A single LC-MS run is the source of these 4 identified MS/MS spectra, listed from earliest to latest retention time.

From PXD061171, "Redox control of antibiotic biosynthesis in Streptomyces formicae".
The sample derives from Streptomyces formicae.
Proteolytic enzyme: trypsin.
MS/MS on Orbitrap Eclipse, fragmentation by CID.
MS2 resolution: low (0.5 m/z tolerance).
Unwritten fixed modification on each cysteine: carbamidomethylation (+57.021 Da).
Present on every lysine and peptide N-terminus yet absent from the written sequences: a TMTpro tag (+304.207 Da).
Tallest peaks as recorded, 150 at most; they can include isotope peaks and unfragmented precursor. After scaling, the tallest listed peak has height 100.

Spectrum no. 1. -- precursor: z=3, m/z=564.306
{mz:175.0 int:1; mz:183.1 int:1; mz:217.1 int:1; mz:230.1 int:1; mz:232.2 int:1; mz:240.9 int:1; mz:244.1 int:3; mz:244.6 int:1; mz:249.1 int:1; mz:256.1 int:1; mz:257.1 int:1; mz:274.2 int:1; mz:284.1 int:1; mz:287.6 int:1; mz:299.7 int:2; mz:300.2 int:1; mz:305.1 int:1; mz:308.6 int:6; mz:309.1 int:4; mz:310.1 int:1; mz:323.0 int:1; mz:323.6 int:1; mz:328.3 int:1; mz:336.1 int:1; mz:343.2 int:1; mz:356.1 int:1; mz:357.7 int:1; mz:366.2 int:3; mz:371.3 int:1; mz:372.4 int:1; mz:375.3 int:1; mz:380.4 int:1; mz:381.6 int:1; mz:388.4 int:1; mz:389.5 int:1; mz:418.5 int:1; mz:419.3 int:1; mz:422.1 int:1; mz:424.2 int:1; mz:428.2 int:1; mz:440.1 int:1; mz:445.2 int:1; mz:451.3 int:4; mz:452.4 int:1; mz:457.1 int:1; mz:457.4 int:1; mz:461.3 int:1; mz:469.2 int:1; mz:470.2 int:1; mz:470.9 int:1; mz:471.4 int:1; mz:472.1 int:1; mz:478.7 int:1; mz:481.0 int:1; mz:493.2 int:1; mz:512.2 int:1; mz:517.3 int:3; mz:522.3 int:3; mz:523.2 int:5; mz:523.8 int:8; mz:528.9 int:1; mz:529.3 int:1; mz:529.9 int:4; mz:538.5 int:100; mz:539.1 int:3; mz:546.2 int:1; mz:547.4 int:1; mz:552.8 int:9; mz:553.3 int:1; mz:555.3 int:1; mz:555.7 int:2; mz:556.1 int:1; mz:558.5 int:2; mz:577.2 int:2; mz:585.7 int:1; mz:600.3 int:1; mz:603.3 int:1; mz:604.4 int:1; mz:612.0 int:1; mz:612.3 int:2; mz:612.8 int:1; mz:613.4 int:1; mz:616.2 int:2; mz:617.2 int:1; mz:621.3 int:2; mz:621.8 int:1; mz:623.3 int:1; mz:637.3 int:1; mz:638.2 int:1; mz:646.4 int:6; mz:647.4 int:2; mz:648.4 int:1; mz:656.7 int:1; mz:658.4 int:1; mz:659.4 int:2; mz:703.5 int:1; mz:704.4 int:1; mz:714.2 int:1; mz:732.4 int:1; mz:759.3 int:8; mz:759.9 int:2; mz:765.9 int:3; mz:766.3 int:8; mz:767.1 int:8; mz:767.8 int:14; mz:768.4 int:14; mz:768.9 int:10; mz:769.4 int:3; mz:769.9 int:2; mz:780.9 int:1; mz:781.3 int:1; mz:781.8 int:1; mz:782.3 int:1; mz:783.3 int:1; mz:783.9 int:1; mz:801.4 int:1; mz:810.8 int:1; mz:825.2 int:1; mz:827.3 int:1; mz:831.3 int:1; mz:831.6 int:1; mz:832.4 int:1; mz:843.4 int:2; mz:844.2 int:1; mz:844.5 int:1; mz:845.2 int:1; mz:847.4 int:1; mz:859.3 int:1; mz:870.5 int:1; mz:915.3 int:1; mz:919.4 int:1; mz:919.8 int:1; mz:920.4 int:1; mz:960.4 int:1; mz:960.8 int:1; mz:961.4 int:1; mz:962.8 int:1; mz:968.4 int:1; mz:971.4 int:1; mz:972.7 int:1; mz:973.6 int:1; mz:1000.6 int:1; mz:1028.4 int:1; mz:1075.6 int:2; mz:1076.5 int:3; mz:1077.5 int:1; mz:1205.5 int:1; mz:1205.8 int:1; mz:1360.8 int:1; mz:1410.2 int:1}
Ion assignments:
| m/z | ion |
|---|---|
| 538.5 | b7++ |
| 759.3 | b11++ |
| 308.6 | y5++ |
| 646.4 | b3 |
| 523.2 | y9++ |
| 244.1 | y4++ |
| 517.3 | b2 |
| 366.2 | y6++ |
| 1075.6 | b7 |
| 558.5 | parent-H2O+++ |
| 647.4 | b3 M+1 |
Peptide: LVEGQEDEVGRR
Match probability: 0.90
Modifications: only the fixed ones; Explained intensity: 43%; Taxon: Streptomyces formicae; Measured neutral mass: 1689.896 Da

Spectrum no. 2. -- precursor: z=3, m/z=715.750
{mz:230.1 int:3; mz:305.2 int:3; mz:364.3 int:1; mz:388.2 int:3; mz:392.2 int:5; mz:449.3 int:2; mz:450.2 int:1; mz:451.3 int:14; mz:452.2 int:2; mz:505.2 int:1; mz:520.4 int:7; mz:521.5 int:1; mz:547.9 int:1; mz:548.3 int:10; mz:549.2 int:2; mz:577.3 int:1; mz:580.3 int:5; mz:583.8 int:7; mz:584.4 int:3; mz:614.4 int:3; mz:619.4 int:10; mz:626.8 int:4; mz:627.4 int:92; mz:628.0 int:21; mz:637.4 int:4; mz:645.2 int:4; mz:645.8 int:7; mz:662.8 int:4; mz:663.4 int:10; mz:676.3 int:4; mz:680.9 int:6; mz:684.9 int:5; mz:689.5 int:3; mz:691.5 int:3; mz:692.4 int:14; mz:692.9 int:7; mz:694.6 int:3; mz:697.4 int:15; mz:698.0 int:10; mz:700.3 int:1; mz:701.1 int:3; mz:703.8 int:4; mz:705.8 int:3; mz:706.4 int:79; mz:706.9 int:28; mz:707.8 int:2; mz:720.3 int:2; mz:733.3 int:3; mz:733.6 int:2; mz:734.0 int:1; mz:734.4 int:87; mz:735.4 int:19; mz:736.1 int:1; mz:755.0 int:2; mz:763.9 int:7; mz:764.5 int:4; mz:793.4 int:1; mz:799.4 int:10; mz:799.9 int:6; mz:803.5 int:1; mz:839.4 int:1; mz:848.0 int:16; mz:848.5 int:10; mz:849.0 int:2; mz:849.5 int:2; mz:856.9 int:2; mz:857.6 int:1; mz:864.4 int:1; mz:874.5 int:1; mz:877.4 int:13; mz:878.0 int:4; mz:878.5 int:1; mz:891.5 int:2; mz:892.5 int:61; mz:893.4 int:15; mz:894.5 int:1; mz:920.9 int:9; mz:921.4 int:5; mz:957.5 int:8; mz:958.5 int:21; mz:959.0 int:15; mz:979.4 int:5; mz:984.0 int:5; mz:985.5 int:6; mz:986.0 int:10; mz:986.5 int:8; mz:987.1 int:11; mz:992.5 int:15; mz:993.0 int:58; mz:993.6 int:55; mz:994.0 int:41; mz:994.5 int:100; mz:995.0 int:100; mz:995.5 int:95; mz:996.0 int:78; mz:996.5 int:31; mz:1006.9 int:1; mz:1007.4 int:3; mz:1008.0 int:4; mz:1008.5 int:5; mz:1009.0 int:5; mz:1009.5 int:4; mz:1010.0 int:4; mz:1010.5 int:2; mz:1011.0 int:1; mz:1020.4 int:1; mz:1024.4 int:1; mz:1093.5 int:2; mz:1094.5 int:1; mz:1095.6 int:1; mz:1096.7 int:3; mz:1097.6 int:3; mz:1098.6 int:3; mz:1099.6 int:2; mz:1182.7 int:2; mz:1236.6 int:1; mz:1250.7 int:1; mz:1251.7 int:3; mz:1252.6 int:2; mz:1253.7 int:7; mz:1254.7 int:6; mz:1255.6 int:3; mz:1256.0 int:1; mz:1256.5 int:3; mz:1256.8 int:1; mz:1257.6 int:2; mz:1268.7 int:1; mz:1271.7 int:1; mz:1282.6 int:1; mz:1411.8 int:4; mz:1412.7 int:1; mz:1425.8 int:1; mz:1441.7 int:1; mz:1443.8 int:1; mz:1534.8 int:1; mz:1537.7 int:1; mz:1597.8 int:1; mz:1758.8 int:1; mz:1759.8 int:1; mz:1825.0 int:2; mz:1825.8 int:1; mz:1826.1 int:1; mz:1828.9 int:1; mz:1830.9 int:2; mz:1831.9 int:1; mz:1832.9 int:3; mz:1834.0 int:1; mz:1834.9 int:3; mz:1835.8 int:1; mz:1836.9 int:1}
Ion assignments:
| m/z | ion |
|---|---|
| 627.4 | y6++ |
| 734.4 | y4 |
| 706.4 | b9++ |
| 892.5 | b7 |
| 735.4 | y4 M+1 |
| 848.0 | b12++ |
| 893.4 | b7 M+1 |
| 697.4 | b9-H2O++ |
| 692.4 | a5 |
| 451.3 | y1 |
| 877.4 | y12++ |
| 548.3 | b3 |
| 799.4 | y10++ |
| 619.4 | b4 |
| 583.8 | y5++ |
| 520.4 | a3 |
| 763.9 | y9++ |
| 1253.7 | y6 |
| 1254.7 | y6 M+1 |
| 979.4 | b8 |
| 684.9 | y7++ |
| 392.2 | b1 |
| 580.3 | y2 |
| 1411.8 | b9 |
| 637.4 | y3 |
| 449.3 | b2 |
| 549.2 | b3 M+1 |
| 452.2 | y1 M+1 |
| 1412.7 | b9 M+1 |
| 450.2 | b2 M+1 |
Peptide: SGVATGDSKPGEK
Match probability: 0.99
Modifications: only the fixed ones; Explained intensity: 35%; Taxon: Streptomyces formicae; Measured neutral mass: 2144.228 Da

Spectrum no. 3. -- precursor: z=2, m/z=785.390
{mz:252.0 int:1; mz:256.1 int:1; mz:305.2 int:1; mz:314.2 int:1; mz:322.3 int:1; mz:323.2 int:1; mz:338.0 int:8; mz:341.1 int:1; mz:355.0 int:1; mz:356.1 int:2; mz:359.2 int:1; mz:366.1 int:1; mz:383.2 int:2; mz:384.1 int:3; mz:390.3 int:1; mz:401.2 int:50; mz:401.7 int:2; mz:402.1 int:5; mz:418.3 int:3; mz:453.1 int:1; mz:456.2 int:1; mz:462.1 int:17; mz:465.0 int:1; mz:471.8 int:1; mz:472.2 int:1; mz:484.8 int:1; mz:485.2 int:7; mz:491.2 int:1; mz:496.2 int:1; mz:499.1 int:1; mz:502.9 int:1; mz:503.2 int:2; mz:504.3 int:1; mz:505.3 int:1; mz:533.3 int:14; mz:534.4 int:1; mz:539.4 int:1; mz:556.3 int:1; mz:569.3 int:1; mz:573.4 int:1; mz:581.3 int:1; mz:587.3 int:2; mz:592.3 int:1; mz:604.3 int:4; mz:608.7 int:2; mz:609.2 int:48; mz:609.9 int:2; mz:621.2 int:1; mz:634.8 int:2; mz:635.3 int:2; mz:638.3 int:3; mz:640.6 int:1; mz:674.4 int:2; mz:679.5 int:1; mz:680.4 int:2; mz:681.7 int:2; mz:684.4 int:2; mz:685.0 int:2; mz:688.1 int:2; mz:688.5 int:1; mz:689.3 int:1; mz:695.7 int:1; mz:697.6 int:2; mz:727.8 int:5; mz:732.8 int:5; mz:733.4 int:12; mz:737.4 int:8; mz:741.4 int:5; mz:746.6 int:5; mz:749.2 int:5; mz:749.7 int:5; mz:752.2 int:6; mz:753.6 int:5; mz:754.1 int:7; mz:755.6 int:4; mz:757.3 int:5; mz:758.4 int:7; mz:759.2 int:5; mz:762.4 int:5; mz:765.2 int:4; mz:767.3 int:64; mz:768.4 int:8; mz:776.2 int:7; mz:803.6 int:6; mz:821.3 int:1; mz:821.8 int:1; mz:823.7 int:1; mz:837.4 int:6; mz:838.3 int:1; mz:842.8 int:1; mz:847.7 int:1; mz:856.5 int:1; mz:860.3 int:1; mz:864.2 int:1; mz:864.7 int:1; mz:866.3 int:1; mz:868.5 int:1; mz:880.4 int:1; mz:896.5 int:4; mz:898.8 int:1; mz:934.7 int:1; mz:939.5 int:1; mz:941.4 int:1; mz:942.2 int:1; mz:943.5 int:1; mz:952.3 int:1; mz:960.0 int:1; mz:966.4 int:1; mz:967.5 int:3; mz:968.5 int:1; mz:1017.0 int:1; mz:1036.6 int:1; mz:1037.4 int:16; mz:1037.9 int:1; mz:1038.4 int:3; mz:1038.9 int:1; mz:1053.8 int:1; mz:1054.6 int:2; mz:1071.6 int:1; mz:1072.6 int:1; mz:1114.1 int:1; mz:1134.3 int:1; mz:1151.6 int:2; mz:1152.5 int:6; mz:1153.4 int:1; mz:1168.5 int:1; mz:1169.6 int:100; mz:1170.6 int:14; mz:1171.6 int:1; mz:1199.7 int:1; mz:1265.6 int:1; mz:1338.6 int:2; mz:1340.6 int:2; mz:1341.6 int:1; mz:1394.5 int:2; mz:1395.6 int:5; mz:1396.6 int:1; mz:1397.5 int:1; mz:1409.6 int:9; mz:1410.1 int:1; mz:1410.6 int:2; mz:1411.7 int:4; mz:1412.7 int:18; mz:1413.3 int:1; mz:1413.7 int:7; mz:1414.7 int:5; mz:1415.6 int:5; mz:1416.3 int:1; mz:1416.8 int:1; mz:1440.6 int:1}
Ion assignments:
| m/z | ion |
|---|---|
| 1169.6 | b8 |
| 401.2 | y3 |
| 1037.4 | y9 |
| 1170.6 | b8 M+1 |
| 533.3 | b2 |
| 733.4 | b4 |
| 1152.5 | y10 |
| 837.4 | y7 |
| 1395.6 | b10 |
| 604.3 | b3 |
| 896.5 | b5 |
| 967.5 | b6 |
| 384.1 | y3-NH3 |
| 418.3 | b1 |
| 1054.6 | b7 |
| 1151.6 | b8-H2O |
| 674.4 | y6 |
| 1396.6 | b10 M+1 |
| 1153.4 | y10 M+1 |
| 534.4 | b2 M+1 |
| 838.3 | y7 M+1 |
| 968.5 | b6 M+1 |
Peptide: LDAEYASDPER
Match probability: 0.99
Modifications: only the fixed ones; Explained intensity: 38%; Taxon: Streptomyces formicae; Measured neutral mass: 1568.765 Da

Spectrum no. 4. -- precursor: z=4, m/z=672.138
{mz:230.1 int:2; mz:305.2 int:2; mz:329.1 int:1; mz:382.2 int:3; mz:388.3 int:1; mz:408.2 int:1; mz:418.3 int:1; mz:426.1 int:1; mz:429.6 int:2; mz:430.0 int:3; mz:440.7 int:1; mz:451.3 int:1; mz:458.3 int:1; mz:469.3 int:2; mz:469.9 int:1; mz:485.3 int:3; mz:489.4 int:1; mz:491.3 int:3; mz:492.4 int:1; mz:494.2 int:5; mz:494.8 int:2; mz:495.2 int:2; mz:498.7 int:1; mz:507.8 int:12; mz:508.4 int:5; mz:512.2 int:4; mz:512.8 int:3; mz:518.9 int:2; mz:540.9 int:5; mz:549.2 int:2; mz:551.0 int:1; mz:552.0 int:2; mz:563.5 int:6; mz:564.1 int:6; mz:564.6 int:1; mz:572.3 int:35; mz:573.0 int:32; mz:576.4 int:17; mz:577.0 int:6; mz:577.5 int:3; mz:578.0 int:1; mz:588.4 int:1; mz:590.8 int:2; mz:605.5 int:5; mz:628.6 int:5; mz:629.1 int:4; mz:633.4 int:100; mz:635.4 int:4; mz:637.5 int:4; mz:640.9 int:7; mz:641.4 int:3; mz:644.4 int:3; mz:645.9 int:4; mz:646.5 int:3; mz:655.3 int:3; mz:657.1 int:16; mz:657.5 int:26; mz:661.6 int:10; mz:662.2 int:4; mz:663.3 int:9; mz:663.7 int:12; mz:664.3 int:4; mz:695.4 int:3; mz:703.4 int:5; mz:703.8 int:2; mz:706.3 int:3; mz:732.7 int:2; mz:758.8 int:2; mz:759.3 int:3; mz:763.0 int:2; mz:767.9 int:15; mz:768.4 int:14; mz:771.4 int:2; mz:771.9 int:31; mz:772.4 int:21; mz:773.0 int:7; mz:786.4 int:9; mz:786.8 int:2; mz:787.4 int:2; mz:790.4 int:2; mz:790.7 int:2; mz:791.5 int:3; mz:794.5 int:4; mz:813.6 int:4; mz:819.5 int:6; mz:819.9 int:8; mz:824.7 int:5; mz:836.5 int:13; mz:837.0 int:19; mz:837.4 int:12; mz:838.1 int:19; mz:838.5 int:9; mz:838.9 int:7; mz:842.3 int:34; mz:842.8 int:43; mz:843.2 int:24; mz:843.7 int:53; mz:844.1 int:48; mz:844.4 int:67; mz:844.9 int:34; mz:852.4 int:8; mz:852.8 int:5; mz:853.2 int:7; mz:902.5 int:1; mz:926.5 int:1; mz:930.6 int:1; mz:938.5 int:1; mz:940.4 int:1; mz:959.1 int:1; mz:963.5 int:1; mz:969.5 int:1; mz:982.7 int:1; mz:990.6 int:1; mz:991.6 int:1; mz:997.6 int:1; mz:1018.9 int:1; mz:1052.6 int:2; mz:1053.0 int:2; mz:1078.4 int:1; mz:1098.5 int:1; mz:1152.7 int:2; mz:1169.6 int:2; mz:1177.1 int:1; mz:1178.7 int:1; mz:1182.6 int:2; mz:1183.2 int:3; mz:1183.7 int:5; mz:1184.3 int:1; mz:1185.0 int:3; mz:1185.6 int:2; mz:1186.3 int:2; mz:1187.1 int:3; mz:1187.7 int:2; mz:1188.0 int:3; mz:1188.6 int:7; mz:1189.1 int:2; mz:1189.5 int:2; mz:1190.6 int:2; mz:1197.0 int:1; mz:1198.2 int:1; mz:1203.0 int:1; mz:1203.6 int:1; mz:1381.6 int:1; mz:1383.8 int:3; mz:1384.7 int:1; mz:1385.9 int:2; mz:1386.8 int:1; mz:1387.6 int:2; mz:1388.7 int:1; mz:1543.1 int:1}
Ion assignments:
| m/z | ion |
|---|---|
| 572.3 | y7++ |
| 771.9 | b7++ |
| 838.1 | b13+++ |
| 576.4 | a2 or b4++ |
| 767.9 | y10++ |
| 836.5 | b8++ |
| 507.8 | y6++ |
| 786.4 | b11+++ |
| 703.4 | y9++ |
| 485.3 | y4 |
| 491.3 | b1 |
| 492.4 | b1 M+1 |
Peptide: WLKDEFDEKPRPGR
Match probability: 0.99
Modifications: only the fixed ones; Explained intensity: 16%; Taxon: Streptomyces formicae; Measured neutral mass: 2684.523 Da